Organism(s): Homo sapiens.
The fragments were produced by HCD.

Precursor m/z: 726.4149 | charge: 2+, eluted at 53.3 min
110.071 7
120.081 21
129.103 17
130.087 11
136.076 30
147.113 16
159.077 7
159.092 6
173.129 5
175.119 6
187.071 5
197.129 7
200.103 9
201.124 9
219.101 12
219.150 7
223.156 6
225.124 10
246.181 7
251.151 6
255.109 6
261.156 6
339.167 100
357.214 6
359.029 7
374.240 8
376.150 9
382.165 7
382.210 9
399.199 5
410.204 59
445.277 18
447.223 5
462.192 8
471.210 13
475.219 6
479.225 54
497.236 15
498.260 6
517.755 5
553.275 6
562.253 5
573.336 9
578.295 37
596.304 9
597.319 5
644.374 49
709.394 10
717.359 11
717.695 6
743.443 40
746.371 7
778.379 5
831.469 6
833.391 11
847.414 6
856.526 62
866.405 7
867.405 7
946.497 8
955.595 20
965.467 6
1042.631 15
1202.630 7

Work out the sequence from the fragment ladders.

The uncharged mass of the precursor at m/z 726.4149 (2+) is 1450.815 Da.

Reading from the C-terminal end, the y series starts at water plus a proton (19.018):
y1 147.113: +128.095 = K
y2 246.181: +99.068 = V
y3 374.240: +128.059 = Q
y4 445.277: +71.037 = A
y5 573.336: +128.059 = Q
y6 644.374: +71.038 = A
y7 743.443: +99.069 = V
y8 856.526: +113.083 = L/I
y9 955.595: +99.069 = V
y10 1042.631: +87.036 = S
From the final y ion to the whole peptide (MH+): 409.19 = an unresolved gap

b series, read from the N-terminus, starting from a proton (1.007):
b ion 225.124: +224.117 = an unresolved gap
b ion 339.167: +114.043 = N
b ion 410.204: +71.037 = A
b ion 497.236: +87.032 = S
b ion 596.304: +99.068 = V
b ion 709.394: +113.090 = L/I

Result: [gap 224.117]NASVLVAQAQVK, incomplete where a mass is shown. Read L as L or I.

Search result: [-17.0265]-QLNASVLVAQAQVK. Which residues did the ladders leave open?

Gap 224.117 -> [-17.0265]-QL (224.116)
Whole peptide: calculated 1450.814 Da, measured 1450.815.

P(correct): 0.99
Fragment assignments: {"129.10": "y1-H2O", "130.09": "y1-NH3", "147.11": "y1", "159.08": "internal AS", "197.13": "a2", "200.10": "internal AQ", "225.12": "b2", "246.18": "y2", "339.17": "b3", "357.21": "y3-NH3", "374.24": "y3", "382.21": "a4", "399.20": "internal AQAQ", "410.20": "b4", "445.28": "y4", "479.23": "b5-H2O", "497.24": "b5", "573.34": "y5", "578.30": "b6-H2O", "596.30": "b6", "644.37": "y6", "709.39": "b7", "743.44": "y7", "856.53": "y8", "955.60": "y9", "1042.63": "y10"}